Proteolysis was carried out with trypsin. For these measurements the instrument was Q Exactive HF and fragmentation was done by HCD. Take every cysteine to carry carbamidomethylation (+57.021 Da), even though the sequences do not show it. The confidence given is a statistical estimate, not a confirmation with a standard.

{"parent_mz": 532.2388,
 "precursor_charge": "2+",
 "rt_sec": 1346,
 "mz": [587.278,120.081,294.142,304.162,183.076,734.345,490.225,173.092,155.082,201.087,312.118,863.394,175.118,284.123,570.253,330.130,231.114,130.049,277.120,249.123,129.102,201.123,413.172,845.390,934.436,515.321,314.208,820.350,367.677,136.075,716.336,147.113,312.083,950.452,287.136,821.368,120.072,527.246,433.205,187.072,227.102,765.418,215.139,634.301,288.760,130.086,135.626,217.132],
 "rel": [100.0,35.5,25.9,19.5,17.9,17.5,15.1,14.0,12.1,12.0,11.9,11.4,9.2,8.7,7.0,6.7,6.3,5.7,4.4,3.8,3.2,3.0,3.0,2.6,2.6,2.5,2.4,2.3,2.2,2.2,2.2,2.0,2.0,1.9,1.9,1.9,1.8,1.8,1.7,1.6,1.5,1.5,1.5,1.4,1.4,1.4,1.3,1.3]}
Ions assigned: y1 +R (175.118), y2 +E (304.162), y3 +E (433.205), y4 +G (490.225), y5 +P (587.278), y5++ (294.142), y6 +F (734.345), y6++ (367.677), y7 +E (863.394), y8 +A (934.436), b2 +EA (201.087), b3 +E (330.130), y2-NH3 (287.136), y5-NH3 (570.253), y6-H2O (716.336), y7-H2O (845.390), b2-H2O (183.076), b3-H2O (312.118), a2 (173.092), int PG (155.082), int GE (187.072), int EF-CO (249.123), int EF (277.120), int PGE (284.123), imm F (120.081)
Top hit: EAEFPGEER (secure, 99%)
Mods: none; Elemental formula: C45H66N12O18; Monoisotopic mass: 1062.4618 Da; Bonds covered: 8 of 8; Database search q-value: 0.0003; Neutral mass: 1062.463 Da; Stretches of unproven order: none